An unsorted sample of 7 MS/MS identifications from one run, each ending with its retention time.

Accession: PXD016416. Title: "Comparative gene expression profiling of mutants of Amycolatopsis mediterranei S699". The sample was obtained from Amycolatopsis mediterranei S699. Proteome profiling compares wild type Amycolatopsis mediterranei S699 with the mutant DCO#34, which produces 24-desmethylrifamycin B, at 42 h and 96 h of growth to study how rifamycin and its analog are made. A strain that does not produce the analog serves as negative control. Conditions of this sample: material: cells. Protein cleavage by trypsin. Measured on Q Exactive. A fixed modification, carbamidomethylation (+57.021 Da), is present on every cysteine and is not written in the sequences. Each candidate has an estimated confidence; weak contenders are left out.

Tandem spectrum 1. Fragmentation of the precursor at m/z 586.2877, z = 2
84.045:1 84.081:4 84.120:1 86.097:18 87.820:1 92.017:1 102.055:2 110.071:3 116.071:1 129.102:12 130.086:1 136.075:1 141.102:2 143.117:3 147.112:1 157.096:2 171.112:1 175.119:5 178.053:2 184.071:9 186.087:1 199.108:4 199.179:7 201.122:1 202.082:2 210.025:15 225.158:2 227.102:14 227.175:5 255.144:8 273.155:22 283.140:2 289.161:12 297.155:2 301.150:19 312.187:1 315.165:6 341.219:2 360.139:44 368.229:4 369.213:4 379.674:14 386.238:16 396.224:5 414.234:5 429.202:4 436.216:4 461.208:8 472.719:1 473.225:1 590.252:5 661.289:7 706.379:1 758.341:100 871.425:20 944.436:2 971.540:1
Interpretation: GSGVLPAEGDGGR [high, 99%]
Matched peaks:
84.045 1 immonium E-H2O
84.081 4 ?
84.120 1 ?
86.097 18 immonium L/I
87.820 1 ?
92.017 1 ?
102.055 2 immonium E
110.071 3 ?
116.071 1 ?
129.102 12 int GV-CO
130.086 1 ?
136.075 1 ?
141.102 2 ?
143.117 3 ?
147.112 1 ?
157.096 2 int GV
171.112 1 ?
175.119 5 y1
178.053 2 ?
184.071 9 b3-H2O
186.087 1 ?
199.108 4 ?
199.179 7 ?
201.122 1 ?
202.082 2 b3
210.025 15 ?
225.158 2 ?
227.102 14 ?
227.175 5 ?
255.144 8 ?
273.155 22 a4
283.140 2 b4-H2O
289.161 12 y3
297.155 2 ?
301.150 19 b4
312.187 1 ?
315.165 6 ?
341.219 2 ?
360.139 44 ?
368.229 4 ?
369.213 4 ?
379.674 14 y8++
386.238 16 a5
396.224 5 b5-H2O
414.234 5 b5
429.202 4 ?
436.216 4 y9++
461.208 8 y5
472.719 1 ?
473.225 1 ?
590.252 5 y6
661.289 7 y7
706.379 1 ?
758.341 100 y8
871.425 20 y9
944.436 2 ?
971.540 1 ?
RT (min): 33.6

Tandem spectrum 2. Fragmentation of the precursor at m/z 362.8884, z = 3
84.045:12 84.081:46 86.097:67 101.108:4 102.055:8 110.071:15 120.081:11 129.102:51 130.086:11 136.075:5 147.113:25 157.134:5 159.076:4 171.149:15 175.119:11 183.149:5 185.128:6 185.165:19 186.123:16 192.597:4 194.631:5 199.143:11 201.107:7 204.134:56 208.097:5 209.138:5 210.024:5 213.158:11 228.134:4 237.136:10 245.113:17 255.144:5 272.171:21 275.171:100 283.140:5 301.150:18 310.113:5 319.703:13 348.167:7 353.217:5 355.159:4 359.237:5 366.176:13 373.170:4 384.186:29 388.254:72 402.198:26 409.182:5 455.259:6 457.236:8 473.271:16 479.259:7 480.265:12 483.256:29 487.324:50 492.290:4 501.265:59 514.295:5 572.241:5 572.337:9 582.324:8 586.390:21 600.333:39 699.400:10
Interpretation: KGDTVVVIAGK [high, 99%]
Matched peaks:
84.045 12 ?
84.081 46 immonium K-NH3
86.097 67 immonium L/I
101.108 4 a1
102.055 8 ?
110.071 15 ?
120.081 11 ?
129.102 51 y1-H2O
130.086 11 y1-NH3
136.075 5 ?
147.113 25 y1
157.134 5 int IA-CO
159.076 4 ?
171.149 15 int VV-CO
175.119 11 ?
183.149 5 ?
185.128 6 int IA
185.165 19 int VI-CO
186.123 16 b2
192.597 4 b4-H2O++
194.631 5 y4++
199.143 11 int VV
201.107 7 ?
204.134 56 y2
208.097 5 ?
209.138 5 ?
210.024 5 ?
213.158 11 int VI
228.134 4 ?
237.136 10 ?
245.113 17 ?
255.144 5 ?
272.171 21 ?
275.171 100 y3
283.140 5 b3-H2O
301.150 18 b3
310.113 5 ?
319.703 13 ?
348.167 7 ?
353.217 5 ?
355.159 4 ?
359.237 5 ?
366.176 13 ?
373.170 4 int GDTV
384.186 29 b4-H2O
388.254 72 y4
402.198 26 b4
409.182 5 ?
455.259 6 ?
457.236 8 ?
473.271 16 a5
479.259 7 ?
480.265 12 ?
483.256 29 b5-H2O
487.324 50 y5
492.290 4 ?
501.265 59 b5
514.295 5 ?
572.241 5 ?
572.337 9 a6
582.324 8 b6-H2O
586.390 21 y6
600.333 39 b6
699.400 10 b7
RT (min): 36.1

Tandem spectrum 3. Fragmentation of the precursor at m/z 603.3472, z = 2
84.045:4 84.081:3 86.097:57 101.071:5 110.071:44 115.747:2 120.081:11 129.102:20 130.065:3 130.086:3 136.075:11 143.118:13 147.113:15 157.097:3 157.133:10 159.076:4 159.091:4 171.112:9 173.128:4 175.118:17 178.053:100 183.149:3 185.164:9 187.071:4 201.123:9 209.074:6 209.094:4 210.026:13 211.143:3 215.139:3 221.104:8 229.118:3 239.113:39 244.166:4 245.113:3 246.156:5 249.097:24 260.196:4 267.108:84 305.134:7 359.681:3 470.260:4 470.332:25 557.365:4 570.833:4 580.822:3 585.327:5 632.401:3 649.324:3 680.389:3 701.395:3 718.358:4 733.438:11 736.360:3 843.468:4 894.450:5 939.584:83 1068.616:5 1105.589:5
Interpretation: HEPATLSPLLK [high, 99%]
Matched peaks:
84.045 4 immonium E-H2O
84.081 3 immonium K-NH3
86.097 57 immonium L/I
101.071 5 ?
110.071 44 immonium H
115.747 2 ?
120.081 11 ?
129.102 20 y1-H2O
130.065 3 ?
130.086 3 y1-NH3
136.075 11 ?
143.118 13 ?
147.113 15 y1
157.097 3 ?
157.133 10 ?
159.076 4 ?
159.091 4 ?
171.112 9 ?
173.128 4 int LS-CO
175.118 17 ?
178.053 100 ?
183.149 3 int PL-CO
185.164 9 ?
187.071 4 ?
201.123 9 int LS
209.074 6 ?
209.094 4 ?
210.026 13 ?
211.143 3 int PL
215.139 3 int TL
221.104 8 ?
229.118 3 ?
239.113 39 a2
244.166 4 ?
245.113 3 ?
246.156 5 ?
249.097 24 b2-H2O
260.196 4 y2
267.108 84 b2
305.134 7 ?
359.681 3 b7-H2O++
470.260 4 int PATLS
470.332 25 y4
557.365 4 y5
570.833 4 ?
580.822 3 ?
585.327 5 ?
632.401 3 ?
649.324 3 b6
680.389 3 ?
701.395 3 ?
718.358 4 ?
733.438 11 ?
736.360 3 b7
843.468 4 ?
894.450 5 ?
939.584 83 y9
1068.616 5 y10
1105.589 5 ?
RT (min): 46.8

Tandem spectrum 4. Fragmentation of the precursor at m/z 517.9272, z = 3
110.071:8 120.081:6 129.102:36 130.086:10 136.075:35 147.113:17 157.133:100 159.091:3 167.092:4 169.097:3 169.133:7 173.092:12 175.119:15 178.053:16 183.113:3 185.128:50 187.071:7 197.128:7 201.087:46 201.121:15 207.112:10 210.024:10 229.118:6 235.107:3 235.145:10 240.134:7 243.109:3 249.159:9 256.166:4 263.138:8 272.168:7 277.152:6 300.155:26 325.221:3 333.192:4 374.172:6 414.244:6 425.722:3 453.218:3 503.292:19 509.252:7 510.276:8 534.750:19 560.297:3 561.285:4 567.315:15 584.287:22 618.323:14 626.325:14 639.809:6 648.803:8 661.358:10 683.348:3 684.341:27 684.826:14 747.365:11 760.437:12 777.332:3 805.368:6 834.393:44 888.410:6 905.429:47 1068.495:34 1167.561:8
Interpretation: ALAEVYASEDAREK [high, 99%]
Matched peaks:
110.071 8 ?
120.081 6 ?
129.102 36 y1-H2O
130.086 10 y1-NH3
136.075 35 immonium Y
147.113 17 y1
157.133 100 a2
159.091 3 ?
167.092 4 ?
169.097 3 ?
169.133 7 ?
173.092 12 int AE-CO
175.119 15 ?
178.053 16 ?
183.113 3 ?
185.128 50 b2
187.071 7 int DA
197.128 7 ?
201.087 46 int AE
201.121 15 int EV-CO
207.112 10 int YA-CO
210.024 10 ?
229.118 6 int EV
235.107 3 int YA
235.145 10 int VY-CO
240.134 7 ?
243.109 3 ?
249.159 9 ?
256.166 4 b3
263.138 8 int VY
272.168 7 ?
277.152 6 ?
300.155 26 int AEV
325.221 3 ?
333.192 4 ?
374.172 6 ?
414.244 6 y3-H2O
425.722 3 ?
453.218 3 y8++
503.292 19 y4
509.252 7 ?
510.276 8 ?
534.750 19 y9++
560.297 3 ?
561.285 4 ?
567.315 15 ?
584.287 22 y10++
618.323 14 y5
626.325 14 ?
639.809 6 ?
648.803 8 y11++
661.358 10 ?
683.348 3 ?
684.341 27 ?
684.826 14 ?
747.365 11 y6
760.437 12 ?
777.332 3 ?
805.368 6 ?
834.393 44 y7
888.410 6 y8-NH3
905.429 47 y8
1068.495 34 y9
1167.561 8 y10
RT (min): 38.0

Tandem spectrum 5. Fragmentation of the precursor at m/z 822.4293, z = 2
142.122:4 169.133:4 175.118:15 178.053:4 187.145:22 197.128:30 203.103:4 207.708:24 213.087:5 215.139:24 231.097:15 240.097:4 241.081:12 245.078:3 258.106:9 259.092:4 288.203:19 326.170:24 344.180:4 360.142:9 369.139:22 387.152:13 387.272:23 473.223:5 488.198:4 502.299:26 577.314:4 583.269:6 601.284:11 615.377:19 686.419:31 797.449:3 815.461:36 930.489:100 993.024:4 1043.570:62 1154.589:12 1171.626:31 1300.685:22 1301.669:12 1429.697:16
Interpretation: LTEEQLDEALDVLR [high, 99%]
Matched peaks:
142.122 4 ?
169.133 4 ?
175.118 15 y1
178.053 4 ?
187.145 22 a2
197.128 30 b2-H2O
203.103 4 int TE-CO
207.708 24 ?
213.087 5 int TE-H2O
215.139 24 b2
231.097 15 int TE
240.097 4 int EQ-H2O
241.081 12 int EE-H2O
245.078 3 int DE
258.106 9 int EQ
259.092 4 int EE
288.203 19 y2
326.170 24 b3-H2O
344.180 4 b3
360.142 9 int TEE
369.139 22 int EEQ-H2O
387.152 13 int EEQ
387.272 23 y3
473.223 5 b4
488.198 4 int TEEQ
502.299 26 y4
577.314 4 y10-H2O++
583.269 6 b5-H2O
601.284 11 b5
615.377 19 y5
686.419 31 y6
797.449 3 y7-H2O
815.461 36 y7
930.489 100 y8
993.024 4 ?
1043.570 62 y9
1154.589 12 y10-NH3
1171.626 31 y10
1300.685 22 y11
1301.669 12 ?
1429.697 16 y12
RT (min): 53.6

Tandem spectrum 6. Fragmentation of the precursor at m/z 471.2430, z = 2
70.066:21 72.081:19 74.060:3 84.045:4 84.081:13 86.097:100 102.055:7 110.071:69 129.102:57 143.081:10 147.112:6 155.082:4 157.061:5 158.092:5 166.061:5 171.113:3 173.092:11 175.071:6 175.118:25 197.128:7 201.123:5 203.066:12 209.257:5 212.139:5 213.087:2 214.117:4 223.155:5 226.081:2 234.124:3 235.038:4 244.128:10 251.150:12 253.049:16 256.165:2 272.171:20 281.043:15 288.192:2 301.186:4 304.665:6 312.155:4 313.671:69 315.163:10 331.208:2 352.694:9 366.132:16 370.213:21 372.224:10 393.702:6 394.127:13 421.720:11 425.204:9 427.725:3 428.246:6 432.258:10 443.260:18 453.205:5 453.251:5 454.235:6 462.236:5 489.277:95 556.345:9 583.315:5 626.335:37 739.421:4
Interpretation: SDLHGTGVR [high, 99%]
Matched peaks:
70.066 21 ?
72.081 19 immonium V
74.060 3 immonium T
84.045 4 ?
84.081 13 ?
86.097 100 immonium L/I
102.055 7 ?
110.071 69 immonium H
129.102 57 ?
143.081 10 ?
147.112 6 ?
155.082 4 ?
157.061 5 ?
158.092 5 y1-NH3
166.061 5 ?
171.113 3 ?
173.092 11 ?
175.071 6 a2
175.118 25 y1
197.128 7 ?
201.123 5 ?
203.066 12 b2
209.257 5 ?
212.139 5 ?
213.087 2 ?
214.117 4 ?
223.155 5 int LH-CO
226.081 2 ?
234.124 3 ?
235.038 4 ?
244.128 10 ?
251.150 12 int LH
253.049 16 ?
256.165 2 ?
272.171 20 ?
281.043 15 ?
288.192 2 ?
301.186 4 ?
304.665 6 y6-H2O++
312.155 4 ?
313.671 69 y6++
315.163 10 int GTGV
331.208 2 y3
352.694 9 ?
366.132 16 ?
370.213 21 y7++
372.224 10 ?
393.702 6 ?
394.127 13 ?
421.720 11 ?
425.204 9 ?
427.725 3 y8++
428.246 6 ?
432.258 10 y4
443.260 18 ?
453.205 5 b4
453.251 5 ?
454.235 6 ?
462.236 5 precursor-H2O++
489.277 95 y5
556.345 9 ?
583.315 5 ?
626.335 37 y6
739.421 4 y7
RT (min): 28.1

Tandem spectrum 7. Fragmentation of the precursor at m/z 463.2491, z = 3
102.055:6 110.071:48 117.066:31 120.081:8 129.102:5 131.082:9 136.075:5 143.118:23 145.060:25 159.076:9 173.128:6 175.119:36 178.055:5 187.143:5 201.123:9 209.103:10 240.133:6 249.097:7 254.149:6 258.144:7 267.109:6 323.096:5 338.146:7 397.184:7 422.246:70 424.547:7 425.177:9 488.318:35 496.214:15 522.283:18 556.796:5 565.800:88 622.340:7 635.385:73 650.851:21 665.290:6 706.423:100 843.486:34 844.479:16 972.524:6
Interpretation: SGLSAEHAFSLLR [high, 99%]
Matched peaks:
102.055 6 immonium E
110.071 48 immonium H
117.066 31 a2
120.081 8 immonium F
129.102 5 ?
131.082 9 int SA-CO
136.075 5 ?
143.118 23 ?
145.060 25 b2
159.076 9 int SA
173.128 6 int LS-CO
175.119 36 y1
178.055 5 ?
187.143 5 ?
201.123 9 int LS
209.103 10 int HA
240.133 6 b3-H2O
249.097 7 int EH-H2O
254.149 6 ?
258.144 7 b3
267.109 6 int EH
323.096 5 ?
338.146 7 int AEH
397.184 7 ?
422.246 70 y7++
424.547 7 ?
425.177 9 int SAEH
488.318 35 y4
496.214 15 ?
522.283 18 y9++
556.796 5 y10-H2O++
565.800 88 y10++
622.340 7 y11++
635.385 73 y5
650.851 21 y12++
665.290 6 ?
706.423 100 y6
843.486 34 y7
844.479 16 ?
972.524 6 y8
RT (min): 43.3